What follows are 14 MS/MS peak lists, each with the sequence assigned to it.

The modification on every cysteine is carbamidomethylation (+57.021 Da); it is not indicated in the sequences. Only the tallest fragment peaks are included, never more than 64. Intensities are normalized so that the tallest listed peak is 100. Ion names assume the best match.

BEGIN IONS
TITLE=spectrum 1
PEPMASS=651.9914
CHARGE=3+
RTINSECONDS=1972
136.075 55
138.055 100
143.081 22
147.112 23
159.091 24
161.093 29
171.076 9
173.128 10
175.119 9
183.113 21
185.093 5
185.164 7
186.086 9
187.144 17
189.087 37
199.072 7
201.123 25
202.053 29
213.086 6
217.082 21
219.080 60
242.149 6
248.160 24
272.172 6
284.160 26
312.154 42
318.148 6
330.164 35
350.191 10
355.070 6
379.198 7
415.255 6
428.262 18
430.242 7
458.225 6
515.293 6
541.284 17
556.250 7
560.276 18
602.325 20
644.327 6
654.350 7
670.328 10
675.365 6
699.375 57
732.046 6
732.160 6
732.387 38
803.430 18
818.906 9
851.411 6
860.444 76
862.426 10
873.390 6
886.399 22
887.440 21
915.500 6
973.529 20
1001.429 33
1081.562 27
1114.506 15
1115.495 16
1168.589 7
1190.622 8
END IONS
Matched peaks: {"b2": 219.080, "y7": 699.375, "y11": 1081.562, "internal VSP": 284.160, "y6": 602.325, "y4": 428.262, "y11^2+": 541.284, "y7^2+": 350.191, "y1": 175.119, "y16^2+": 818.906, "y12": 1168.589, "y13-H2O^2+": 644.327, "b3": 318.148, "y5": 515.293, "b8": 873.390}
ID: AM(+15.99)VSPFHSPPSTPSSPGVR - 0.90
Modified residues: oxidation on M2
Calculated mass: 1952.9414 Da
Mass error: +5.6 ppm
Cleavages seen: 9 of 18
Residues the ladder does not order: A1-M2, S4-H7, P9-T12, P16-V18

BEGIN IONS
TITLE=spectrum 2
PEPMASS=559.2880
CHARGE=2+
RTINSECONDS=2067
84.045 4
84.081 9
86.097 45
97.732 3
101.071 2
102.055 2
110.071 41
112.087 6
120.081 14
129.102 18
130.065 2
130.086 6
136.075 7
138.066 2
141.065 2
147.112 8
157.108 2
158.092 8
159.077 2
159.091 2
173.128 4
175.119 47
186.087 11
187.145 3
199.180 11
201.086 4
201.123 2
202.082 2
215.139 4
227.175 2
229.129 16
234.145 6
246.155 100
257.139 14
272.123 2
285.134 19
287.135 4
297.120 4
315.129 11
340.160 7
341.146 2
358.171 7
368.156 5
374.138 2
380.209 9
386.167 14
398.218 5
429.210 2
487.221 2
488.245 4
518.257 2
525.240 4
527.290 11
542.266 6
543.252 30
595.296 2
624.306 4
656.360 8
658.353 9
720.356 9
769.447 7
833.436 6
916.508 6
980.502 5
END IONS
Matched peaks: {"L/I immonium": 86.097, "H immonium": 110.071, "b2": 285.134, "y1-H2O": 129.102, "F immonium": 120.081, "a2": 257.139, "precursor-CH4SO^2+": 527.290, "b3-H2O": 380.209, "K-NH3 immonium": 84.081, "y6": 720.356, "y1": 147.112, "y6-CH4SO": 656.360, "y7-CH4SO": 769.447, "y1-NH3": 130.086, "y2": 234.145, "y8-CH4SO": 916.508, "y7": 833.436, "b3": 398.218, "y8": 980.502, "E-H2O immonium": 84.045, "b5": 624.306, "E immonium": 102.055, "internal PEM(+15.99)": 374.138, "internal LPEM(+15.99)": 487.221}
ID: HFLPEM(+15.99)LSK - 0.99
Modified residues: oxidation on M6
Calculated mass: 1116.5638 Da
Mass error: -2.1 ppm
Cleavages seen: 6 of 8
Residues the ladder does not order: P4-E5, M6-L7

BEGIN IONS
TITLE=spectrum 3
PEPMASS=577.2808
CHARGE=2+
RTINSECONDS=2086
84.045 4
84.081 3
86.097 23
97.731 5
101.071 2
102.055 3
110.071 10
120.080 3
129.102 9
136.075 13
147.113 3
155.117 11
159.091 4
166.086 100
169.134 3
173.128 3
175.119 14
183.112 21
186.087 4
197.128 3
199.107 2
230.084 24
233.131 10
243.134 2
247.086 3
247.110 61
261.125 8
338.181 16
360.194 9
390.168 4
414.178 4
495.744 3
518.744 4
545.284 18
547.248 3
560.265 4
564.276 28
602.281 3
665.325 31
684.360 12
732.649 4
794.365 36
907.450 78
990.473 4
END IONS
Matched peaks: {"y7": 907.450, "b2": 247.110, "y6": 794.365, "y5": 665.325, "y4": 564.276, "L/I immonium": 86.097, "b2-CH4SO": 183.112, "precursor-CH4SO^2+": 545.284, "y2": 338.181, "y1": 175.119, "Y immonium": 136.075, "internal M(+15.99)L-CO": 233.131, "b3": 360.194, "internal M(+15.99)L": 261.125, "E-H2O immonium": 84.045, "y8-H2O^2+": 518.744, "internal M(+15.99)LE": 390.168, "y4-NH3": 547.248, "E immonium": 102.055, "internal TP": 199.107, "internal LE": 243.134}
ID: VM(+15.99)LETPEYR - 0.99
Modified residues: oxidation on M2
Calculated mass: 1152.5485 Da
Mass error: -1.3 ppm
Cleavages seen: 6 of 8
Residues the ladder does not order: V1-M2, P6-E7

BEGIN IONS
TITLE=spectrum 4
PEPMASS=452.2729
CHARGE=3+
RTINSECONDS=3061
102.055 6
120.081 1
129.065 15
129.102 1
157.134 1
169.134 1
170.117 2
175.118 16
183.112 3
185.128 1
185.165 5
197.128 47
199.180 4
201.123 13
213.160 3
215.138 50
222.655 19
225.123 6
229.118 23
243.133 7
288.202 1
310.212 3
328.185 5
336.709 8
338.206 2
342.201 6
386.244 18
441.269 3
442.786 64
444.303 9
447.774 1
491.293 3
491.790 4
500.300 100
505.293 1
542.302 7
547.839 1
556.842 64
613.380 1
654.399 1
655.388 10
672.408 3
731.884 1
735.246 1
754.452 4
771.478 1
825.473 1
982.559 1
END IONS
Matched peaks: {"y8^2+": 500.300, "y7^2+": 442.786, "y9^2+": 556.842, "a2": 215.138, "internal ID": 229.118, "y3^2+": 222.655, "y6^2+": 386.244, "y1": 175.118, "internal ID-CO": 201.123, "y5-NH3": 655.388, "y3": 444.303, "y5^2+": 336.709, "b2": 243.133, "y4-NH3": 542.302, "a1": 102.055, "internal IID": 342.201, "b2-H2O": 225.123, "internal LV-CO": 185.165, "internal DLV": 328.185, "y8-NH3^2+": 491.790, "y6-NH3": 754.452, "y8-H2O^2+": 491.293, "internal IDLV": 441.269, "y5": 672.408, "internal LV": 213.160, "b3-H2O": 338.206, "y2": 288.202, "y8-NH3": 982.559, "y10^2+": 613.380, "y6": 771.478, "y9-H2O^2+": 547.839, "y5-H2O": 654.399}
ID: EIIDLVLDRIR - 0.99
Modified residues: none
Calculated mass: 1353.7980 Da
Mass error: -0.8 ppm
Cleavages seen: 9 of 10
Residues the ladder does not order: L7-D8

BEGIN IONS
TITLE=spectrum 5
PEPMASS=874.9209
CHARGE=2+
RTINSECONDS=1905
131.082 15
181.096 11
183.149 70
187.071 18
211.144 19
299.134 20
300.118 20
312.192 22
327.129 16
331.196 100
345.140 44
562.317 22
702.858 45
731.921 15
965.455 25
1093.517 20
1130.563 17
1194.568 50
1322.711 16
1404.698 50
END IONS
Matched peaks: {"y3": 331.196, "internal PI-CO": 183.149, "y11": 1194.568, "y13": 1404.698, "y13^2+": 702.858, "b4": 345.140, "y9": 965.455, "internal TPI": 312.192, "y10": 1093.517, "internal PI": 211.144, "b2": 187.071, "y11-CH4SO": 1130.563, "b4-H2O": 327.129}
ID: ADGTPITQGVEM(+15.99)TTPSK - 0.90
Modified residues: oxidation on M12
Calculated mass: 1747.8298 Da
Mass error: -1.5 ppm
Cleavages seen: 6 of 16
Residues the ladder does not order: A1-D2, G3-T4, P5-I6, G9-T14, P15-K17

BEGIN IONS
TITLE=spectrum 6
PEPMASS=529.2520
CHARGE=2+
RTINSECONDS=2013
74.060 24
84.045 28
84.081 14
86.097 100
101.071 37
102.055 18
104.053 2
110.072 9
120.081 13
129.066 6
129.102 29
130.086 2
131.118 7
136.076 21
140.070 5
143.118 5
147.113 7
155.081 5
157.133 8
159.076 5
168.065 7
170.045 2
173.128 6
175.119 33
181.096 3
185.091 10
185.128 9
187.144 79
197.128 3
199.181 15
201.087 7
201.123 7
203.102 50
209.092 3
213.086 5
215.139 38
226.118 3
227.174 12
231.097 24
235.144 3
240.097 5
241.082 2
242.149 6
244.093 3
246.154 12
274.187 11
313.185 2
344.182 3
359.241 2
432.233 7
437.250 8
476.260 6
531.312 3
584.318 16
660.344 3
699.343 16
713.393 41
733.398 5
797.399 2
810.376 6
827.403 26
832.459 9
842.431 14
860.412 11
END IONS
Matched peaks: {"a2": 203.102, "Q immonium": 101.071, "y1": 175.119, "E-H2O immonium": 84.045, "y6": 827.403, "a1": 74.060, "b2": 231.097, "Y immonium": 136.076, "E immonium": 102.055, "y5": 699.343, "y4": 584.318, "F immonium": 120.081, "y2": 274.187, "y3": 437.250, "y6-NH3": 810.376, "b2-H2O": 213.086}
ID: TEQDFYVR - 0.99
Modified residues: none
Calculated mass: 1056.4876 Da
Mass error: +1.7 ppm
Cleavages seen: 6 of 7
Residues the ladder does not order: T1-E2

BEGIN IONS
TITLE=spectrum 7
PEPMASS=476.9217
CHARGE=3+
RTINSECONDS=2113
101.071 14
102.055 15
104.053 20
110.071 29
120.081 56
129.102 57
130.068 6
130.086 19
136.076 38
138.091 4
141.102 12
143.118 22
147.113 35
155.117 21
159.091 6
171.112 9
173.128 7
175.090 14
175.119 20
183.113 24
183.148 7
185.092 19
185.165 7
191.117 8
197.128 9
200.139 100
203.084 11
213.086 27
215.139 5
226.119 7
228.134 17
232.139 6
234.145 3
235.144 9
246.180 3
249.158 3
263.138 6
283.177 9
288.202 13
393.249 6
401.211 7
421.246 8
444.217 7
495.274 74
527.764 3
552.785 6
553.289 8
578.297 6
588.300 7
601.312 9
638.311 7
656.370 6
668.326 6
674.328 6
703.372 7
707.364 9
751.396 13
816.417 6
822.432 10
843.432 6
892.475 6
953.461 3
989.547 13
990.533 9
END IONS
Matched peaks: {"a2": 200.139, "y9^2+": 495.274, "y1-H2O": 129.102, "F immonium": 120.081, "y1": 147.113, "y1-NH3": 130.086, "b2": 228.134, "Q immonium": 101.071, "y9": 989.547, "y6": 707.364, "y11^2+": 601.312, "internal PGK": 283.177, "y3^2+": 197.128, "y10^2+ iso1": 553.289, "y11^3+": 401.211, "y10^2+": 552.785, "y3": 393.249, "y2": 246.180}
ID: NLPDPGKAQDFVK - 0.99
Modified residues: none
Calculated mass: 1427.7409 Da
Mass error: +1.7 ppm
Cleavages seen: 7 of 12
Residues the ladder does not order: N1-L2, P5-K7, A8-D10

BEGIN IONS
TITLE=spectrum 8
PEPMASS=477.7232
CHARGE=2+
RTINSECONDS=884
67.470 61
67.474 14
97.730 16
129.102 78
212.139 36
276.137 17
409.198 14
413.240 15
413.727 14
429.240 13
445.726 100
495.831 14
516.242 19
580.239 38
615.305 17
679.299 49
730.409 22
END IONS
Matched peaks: {"precursor-CH4SO^2+": 445.726, "y5": 679.299, "y4": 580.239, "b2-CH4SO": 212.139, "y4-CH4SO": 516.242, "b2": 276.137}
ID: M(+15.99)KVEM(+15.99)ER - 0.90
Modified residues: oxidation on M1 and oxidation on M5
Calculated mass: 953.4310 Da
Mass error: +0.8 ppm
Cleavages seen: 2 of 6
Residues the ladder does not order: M1-K2, E4-R7

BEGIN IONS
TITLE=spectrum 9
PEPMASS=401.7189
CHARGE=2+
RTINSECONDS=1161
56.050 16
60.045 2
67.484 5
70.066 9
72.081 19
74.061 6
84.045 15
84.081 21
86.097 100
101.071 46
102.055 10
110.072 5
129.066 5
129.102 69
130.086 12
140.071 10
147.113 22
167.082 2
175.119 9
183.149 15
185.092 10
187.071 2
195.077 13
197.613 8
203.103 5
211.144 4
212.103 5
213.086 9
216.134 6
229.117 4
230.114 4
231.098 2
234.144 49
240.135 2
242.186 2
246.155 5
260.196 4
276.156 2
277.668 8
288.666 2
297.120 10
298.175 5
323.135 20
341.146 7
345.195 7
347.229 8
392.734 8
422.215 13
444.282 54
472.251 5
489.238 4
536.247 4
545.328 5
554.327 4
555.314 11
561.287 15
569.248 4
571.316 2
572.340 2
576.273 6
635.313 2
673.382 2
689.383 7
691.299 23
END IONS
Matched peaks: {"L/I immonium": 86.097, "y1-H2O": 129.102, "y4": 444.282, "y2": 234.144, "Q immonium": 101.071, "y1": 147.113, "K-NH3 immonium": 84.081, "internal PI-CO": 183.149, "E-H2O immonium": 84.045, "y1-NH3": 130.086, "y5-NH3": 555.314, "a1": 102.055, "P immonium": 70.066, "b2-H2O": 213.086, "y3": 347.229, "y5-H2O^2+": 277.668, "b3-H2O": 341.146, "y2-H2O": 216.134, "T immonium": 74.061, "internal PIS": 298.175, "a2": 203.103, "internal TQ-H2O": 212.103, "y5-H2O": 554.327, "internal TQ": 230.114, "internal PI": 211.144, "y5": 572.340, "S immonium": 60.045, "y6": 673.382, "b2": 231.098}
ID: ETQPISK - 0.99
Modified residues: none
Calculated mass: 801.4232 Da
Mass error: +0.0 ppm
Cleavages seen: 6 of 6
Residues the ladder does not order: none

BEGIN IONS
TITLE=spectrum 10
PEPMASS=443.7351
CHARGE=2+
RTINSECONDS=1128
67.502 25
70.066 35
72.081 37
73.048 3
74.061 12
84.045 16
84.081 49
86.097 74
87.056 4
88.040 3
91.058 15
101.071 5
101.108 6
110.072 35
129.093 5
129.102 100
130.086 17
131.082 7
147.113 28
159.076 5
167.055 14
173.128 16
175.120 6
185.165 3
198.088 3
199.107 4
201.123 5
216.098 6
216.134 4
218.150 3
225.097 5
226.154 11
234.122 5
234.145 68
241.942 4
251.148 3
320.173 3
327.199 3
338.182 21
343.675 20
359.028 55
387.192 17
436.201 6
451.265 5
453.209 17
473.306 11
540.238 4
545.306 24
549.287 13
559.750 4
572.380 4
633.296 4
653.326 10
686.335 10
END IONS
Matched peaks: {"y1-H2O": 129.102, "L/I immonium": 86.097, "y2": 234.145, "K-NH3 immonium": 84.081, "H immonium": 110.072, "y1": 147.113, "b3": 338.182, "y6^2+": 343.675, "y1-NH3": 130.086, "internal HLSD": 453.209, "y7^2+": 387.192, "a2": 173.128, "y5": 549.287, "b6": 653.326, "K immonium": 101.108, "y4": 436.201, "b2": 201.123, "internal SH": 225.097, "b4": 451.265, "y2-H2O": 216.134, "b3-H2O": 320.173, "internal HL": 251.148, "D immonium": 88.040}
ID: LSHLSDSK - 0.99
Modified residues: none
Calculated mass: 885.4556 Da
Mass error: +0.1 ppm
Cleavages seen: 6 of 7
Residues the ladder does not order: S5-D6

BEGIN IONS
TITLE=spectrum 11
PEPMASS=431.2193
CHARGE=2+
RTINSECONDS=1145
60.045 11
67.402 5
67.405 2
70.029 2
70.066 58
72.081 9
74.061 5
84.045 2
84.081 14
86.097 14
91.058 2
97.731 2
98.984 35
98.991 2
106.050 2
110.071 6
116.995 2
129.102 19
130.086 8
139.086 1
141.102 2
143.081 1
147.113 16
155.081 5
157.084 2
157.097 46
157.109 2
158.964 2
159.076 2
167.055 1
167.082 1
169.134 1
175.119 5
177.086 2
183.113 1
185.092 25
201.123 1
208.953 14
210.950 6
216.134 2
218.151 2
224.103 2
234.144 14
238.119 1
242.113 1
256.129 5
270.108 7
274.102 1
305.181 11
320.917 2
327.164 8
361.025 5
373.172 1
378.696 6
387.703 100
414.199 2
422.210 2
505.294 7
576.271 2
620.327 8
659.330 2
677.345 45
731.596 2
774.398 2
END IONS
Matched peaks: {"y8^2+": 387.703, "P immonium": 70.066, "a2": 157.097, "y7": 677.345, "b2": 185.092, "y1-H2O": 129.102, "y1": 147.113, "K-NH3 immonium": 84.081, "y2": 234.144, "a1": 60.045, "y3": 305.181, "V immonium": 72.081, "y1-NH3": 130.086, "y6": 620.327, "y5": 505.294, "internal PGD": 270.108, "y8-H2O^2+": 378.696, "T immonium": 74.061, "internal PG": 155.081, "precursor-H2O^2+": 422.210, "y8": 774.398, "y2-H2O": 216.134, "y7-H2O": 659.330, "b3-H2O": 224.103, "internal AS": 159.076, "b3": 242.113, "internal GDTV": 373.172, "internal GDT": 274.102, "b2-H2O": 167.082, "internal TV": 201.123, "internal TV-H2O": 183.113}
ID: SPGDTVASK - 0.99
Modified residues: none
Calculated mass: 860.4240 Da
Mass error: +0.1 ppm
Cleavages seen: 7 of 8
Residues the ladder does not order: T5-V6

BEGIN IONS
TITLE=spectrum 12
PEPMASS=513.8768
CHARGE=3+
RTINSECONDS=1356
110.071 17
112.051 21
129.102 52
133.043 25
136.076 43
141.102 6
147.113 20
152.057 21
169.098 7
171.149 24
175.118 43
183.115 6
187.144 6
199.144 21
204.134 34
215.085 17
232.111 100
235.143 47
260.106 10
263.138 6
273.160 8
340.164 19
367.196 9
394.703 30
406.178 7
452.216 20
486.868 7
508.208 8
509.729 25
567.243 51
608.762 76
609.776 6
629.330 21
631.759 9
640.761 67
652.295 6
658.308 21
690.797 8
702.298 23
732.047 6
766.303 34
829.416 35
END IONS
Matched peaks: {"a2": 232.111, "y10-CH4SO^2+": 608.762, "y10^2+": 640.761, "y9^2+": 567.243, "y1": 175.118, "y6^2+": 394.703, "a1": 133.043, "y8^2+": 509.729, "y7^2+": 452.216, "b2": 260.106, "y10-H2O^2+": 631.759, "y4^2+": 273.160}
ID: CVM(+15.99)DDDNEVRDR - 0.99
Modified residues: oxidation on M3
Calculated mass: 1538.6090 Da
Mass error: -0.2 ppm
Cleavages seen: 7 of 11
Residues the ladder does not order: C1-V2, N7-E8, V9-D11

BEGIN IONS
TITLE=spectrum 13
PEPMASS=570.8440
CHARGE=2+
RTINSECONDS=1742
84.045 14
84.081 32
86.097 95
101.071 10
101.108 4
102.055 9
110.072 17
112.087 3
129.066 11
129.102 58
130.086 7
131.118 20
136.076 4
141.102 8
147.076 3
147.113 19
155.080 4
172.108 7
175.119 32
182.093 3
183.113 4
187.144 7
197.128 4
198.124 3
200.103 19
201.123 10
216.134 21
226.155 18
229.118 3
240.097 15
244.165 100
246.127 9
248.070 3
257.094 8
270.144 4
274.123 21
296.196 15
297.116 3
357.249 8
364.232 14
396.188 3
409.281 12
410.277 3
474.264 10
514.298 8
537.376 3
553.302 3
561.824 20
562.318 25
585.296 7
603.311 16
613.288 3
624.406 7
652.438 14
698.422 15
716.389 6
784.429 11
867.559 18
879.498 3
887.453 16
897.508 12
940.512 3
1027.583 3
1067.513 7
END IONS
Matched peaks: {"y2": 244.165, "L/I immonium": 86.097, "y1-H2O": 129.102, "K-NH3 immonium": 84.081, "b2": 274.123, "y1": 147.113, "y2-H2O": 226.155, "y8": 867.559, "internal PVV": 296.196, "y6": 652.438, "internal PVVL": 409.281, "b8": 897.508, "b7": 784.429, "a2": 246.127, "y3": 357.249, "y9^2+": 514.298, "y1-NH3": 130.086, "K immonium": 101.108, "y9": 1027.583, "b8-H2O": 879.498}
ID: ICSKPVVLPK - 0.99
Modified residues: only the fixed ones
Calculated mass: 1139.6737 Da
Mass error: -0.2 ppm
Cleavages seen: 6 of 9
Residues the ladder does not order: S3-K4, P5-V7

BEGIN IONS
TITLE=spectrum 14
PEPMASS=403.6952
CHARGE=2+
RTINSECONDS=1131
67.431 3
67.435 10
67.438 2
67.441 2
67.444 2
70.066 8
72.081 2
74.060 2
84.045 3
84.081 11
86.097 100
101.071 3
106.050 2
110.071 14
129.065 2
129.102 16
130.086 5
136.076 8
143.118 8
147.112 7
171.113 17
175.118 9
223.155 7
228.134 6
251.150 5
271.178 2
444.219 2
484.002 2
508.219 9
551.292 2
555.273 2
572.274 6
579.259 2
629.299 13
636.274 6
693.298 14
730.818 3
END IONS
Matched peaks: {"L/I immonium": 86.097, "b2": 171.113, "y7": 693.298, "y7-CH4SO": 629.299, "y1": 175.118, "y4": 508.219, "a2": 143.118, "y6": 636.274, "y6-CH4SO": 572.274, "b3": 228.134, "internal GA-CO": 101.071, "E-H2O immonium": 84.045, "internal GA": 129.065, "y5": 579.259, "y4-CH4SO": 444.219}
ID: LGGAGM(+15.99)ER - 0.99
Modified residues: oxidation on M6
Calculated mass: 805.3752 Da
Mass error: +0.8 ppm
Cleavages seen: 5 of 7
Residues the ladder does not order: G5-E7

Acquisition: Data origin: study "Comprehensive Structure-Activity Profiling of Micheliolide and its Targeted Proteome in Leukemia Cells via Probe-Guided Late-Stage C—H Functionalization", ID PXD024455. Origin (species): Homo sapiens. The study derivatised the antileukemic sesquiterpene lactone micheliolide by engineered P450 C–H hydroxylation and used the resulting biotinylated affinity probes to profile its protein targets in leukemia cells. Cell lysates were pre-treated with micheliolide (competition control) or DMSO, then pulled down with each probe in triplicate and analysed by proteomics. Experimental condition: strain: M9-ENL1; material: cell lysate; extract: neutravidin pull-down with biotinylated micheliolide probe. The proteins were cleaved with trypsin. Measured on Q Exactive Plus (HCD).